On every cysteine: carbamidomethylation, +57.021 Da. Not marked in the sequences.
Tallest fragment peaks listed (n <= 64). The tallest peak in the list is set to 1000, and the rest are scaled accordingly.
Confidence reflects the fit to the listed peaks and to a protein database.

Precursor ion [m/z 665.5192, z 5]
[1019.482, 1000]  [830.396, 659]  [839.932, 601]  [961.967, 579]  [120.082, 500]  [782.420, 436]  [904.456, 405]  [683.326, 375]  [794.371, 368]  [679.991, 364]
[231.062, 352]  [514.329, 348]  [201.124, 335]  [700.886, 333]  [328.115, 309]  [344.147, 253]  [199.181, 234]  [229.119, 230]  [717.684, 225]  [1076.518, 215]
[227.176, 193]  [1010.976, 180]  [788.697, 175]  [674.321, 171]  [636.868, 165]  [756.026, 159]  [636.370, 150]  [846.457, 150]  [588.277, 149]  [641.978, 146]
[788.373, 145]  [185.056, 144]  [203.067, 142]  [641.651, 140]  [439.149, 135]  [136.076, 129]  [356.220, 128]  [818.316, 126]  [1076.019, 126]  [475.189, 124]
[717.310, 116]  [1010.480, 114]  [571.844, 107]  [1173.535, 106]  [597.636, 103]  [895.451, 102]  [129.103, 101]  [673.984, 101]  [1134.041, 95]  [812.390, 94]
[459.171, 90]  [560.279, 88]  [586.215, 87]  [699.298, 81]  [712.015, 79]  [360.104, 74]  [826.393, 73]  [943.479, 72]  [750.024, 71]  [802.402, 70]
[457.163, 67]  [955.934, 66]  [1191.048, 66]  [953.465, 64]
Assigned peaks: 514.329 y9^2, 571.844 y10^2, 636.370 y11^2, 700.886 y12^2, 782.420 y13^2, 839.932 y14^2, 904.456 y15^2, 961.967 y16^2, 641.651 y16^3, 1019.482 y17^2, 679.991 y17^3, 1076.019 y18^2, 717.684 y18^3, 756.026 y19^3, 1191.048 y20^2, 794.371 y20^3, 227.176 b2, 356.220 b3, 683.326 b6, 830.396 b7, 943.479 b8, 1173.535 b10, 129.103 y1-H2O, 895.451 y15-H2O^2, 1010.480 y17-H2O^2, 1010.976 y17-NH3^2, 812.390 b7-H2O, 199.181 a2, 802.402 a7, 201.124 int(LD-CO), 203.067 int(DD-CO), 229.119 int(LD), 231.062 int(DD), 328.115 int(PDD), 344.147 int(LDD), 360.104 int(DDE), 459.171 int(DDLD), 120.082 imm(F), 136.076 imm(Y), 636.868 y11^2+i, 1076.518 y18^2+i
Leading candidate: ILEPDDFLDDLDDEDYEEDTPKRRGKGK
Probability: 0.99
Mods: none
Formula: C142H219N37O55
Calculated monoisotopic mass: 3322.5477 Da
Organism: Homo sapiens
Residues whose order the peaks leave open: P4-D6, T20-K28

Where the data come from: Taxonomy: Homo sapiens. Protein digestion was performed with trypsin. Fragmentation | HCD.